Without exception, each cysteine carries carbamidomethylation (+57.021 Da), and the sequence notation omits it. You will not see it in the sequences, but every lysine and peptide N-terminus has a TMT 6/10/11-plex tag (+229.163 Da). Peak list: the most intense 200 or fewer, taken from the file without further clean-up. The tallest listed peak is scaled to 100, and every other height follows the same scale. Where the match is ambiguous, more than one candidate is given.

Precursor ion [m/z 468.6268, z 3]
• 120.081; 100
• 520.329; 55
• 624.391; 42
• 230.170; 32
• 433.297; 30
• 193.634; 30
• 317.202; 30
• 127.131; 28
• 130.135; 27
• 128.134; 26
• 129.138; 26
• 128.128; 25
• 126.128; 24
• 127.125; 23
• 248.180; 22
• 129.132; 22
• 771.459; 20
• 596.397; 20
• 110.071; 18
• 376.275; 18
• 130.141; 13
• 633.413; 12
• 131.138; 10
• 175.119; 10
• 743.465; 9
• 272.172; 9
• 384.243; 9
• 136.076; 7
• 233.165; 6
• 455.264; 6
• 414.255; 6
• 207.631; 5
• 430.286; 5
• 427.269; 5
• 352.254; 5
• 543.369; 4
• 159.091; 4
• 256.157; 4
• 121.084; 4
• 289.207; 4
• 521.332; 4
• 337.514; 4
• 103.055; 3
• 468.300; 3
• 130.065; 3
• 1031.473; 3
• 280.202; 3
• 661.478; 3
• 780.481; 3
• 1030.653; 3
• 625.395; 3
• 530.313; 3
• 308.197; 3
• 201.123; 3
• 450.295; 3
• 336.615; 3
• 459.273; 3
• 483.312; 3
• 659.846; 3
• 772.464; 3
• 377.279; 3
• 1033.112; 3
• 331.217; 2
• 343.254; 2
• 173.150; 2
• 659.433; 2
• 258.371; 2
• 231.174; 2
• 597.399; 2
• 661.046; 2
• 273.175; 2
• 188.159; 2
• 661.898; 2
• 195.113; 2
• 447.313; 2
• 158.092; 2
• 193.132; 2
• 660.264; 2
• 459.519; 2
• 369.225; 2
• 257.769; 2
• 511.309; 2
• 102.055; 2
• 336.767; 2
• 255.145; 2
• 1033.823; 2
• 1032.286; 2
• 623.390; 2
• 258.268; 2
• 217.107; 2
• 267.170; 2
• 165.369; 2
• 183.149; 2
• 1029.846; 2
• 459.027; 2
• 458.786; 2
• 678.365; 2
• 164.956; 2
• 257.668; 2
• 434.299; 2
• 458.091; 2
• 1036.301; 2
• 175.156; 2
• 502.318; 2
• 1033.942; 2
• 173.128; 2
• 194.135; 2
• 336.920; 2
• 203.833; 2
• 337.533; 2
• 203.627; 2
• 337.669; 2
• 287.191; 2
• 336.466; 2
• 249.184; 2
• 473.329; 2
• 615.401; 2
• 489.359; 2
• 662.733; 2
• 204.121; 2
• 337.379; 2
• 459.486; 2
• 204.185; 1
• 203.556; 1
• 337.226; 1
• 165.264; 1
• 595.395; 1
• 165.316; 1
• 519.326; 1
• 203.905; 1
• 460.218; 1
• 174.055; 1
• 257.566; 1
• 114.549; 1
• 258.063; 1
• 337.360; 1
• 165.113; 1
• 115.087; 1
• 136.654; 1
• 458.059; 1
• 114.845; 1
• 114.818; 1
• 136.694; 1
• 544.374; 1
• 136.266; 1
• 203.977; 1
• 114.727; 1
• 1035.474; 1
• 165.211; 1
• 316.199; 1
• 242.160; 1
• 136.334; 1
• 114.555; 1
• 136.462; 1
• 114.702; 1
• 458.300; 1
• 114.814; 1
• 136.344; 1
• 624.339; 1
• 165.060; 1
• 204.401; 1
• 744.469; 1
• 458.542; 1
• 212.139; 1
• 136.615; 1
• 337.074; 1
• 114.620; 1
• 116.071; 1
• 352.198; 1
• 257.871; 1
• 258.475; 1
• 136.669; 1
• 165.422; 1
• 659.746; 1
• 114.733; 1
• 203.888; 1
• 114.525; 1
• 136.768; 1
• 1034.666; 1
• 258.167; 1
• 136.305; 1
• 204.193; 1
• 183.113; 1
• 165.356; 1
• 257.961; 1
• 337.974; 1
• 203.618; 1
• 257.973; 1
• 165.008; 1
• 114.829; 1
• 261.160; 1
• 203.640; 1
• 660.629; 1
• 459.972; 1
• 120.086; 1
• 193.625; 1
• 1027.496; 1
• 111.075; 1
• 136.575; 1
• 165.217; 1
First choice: SPPIFLSGK (99%)
Formula: C61[13C]8H112N12[15N]2O16
Precursor mass error: -0.3 ppm
Intensity explained: 64%
Bonds covered: 8 of 8
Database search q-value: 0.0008
Protein match: General transcription factor II-I (Gtf2i, Q3UHU8)
Protein positions: 783-791
Species: Mus musculus
Order not fixed by the main ion series: none
Annotated peaks: imm. F 120.081 | imm. F iso1 121.084 | tag reporter 126.128 | tag reporter 127.125 | tag reporter 127.131 | tag reporter 128.128 | tag reporter 128.134 | tag reporter 129.132 | tag reporter 129.138 | tag reporter 130.135 | tag reporter 130.141 | tag reporter 131.138 | internal LS-CO 173.128 | internal LS-H2O 183.113 | internal PP 195.113 | internal LS 201.123 | tag ion 230.170 | tag ion iso1 231.174 | internal IF-CO 233.165 | internal IF 261.160 | a1 289.207 | internal PPI 308.197 | b1 317.202 | y1 376.275 | y1 iso1 377.279 | b2 414.255 | y2 433.297 | y2 iso1 434.299 | internal PPIF 455.264 | a3 483.312 | y3-H2O 502.318 | b3 511.309 | y3 520.329 | y3 iso1 521.332 | a4 596.397 | a4 iso1 597.399 | y4-H2O 615.401 | b4 624.391 | b4 iso1 625.395 | y4 633.413 | a5 743.465 | a5 iso1 744.469 | b5 771.459 | b5 iso1 772.464 | y5 780.481

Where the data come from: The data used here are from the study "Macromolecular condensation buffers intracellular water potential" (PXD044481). Taxon: Mus musculus. Conditions of this sample: material: primary lung fibroblasts; tmt channels: control, hypoosmotic, hyperosmotic, low temperature, high temperature (duplicates) mixed in one run. Proteolysis was carried out with trypsin. Spectra from Q Exactive, fragmentation method HCD.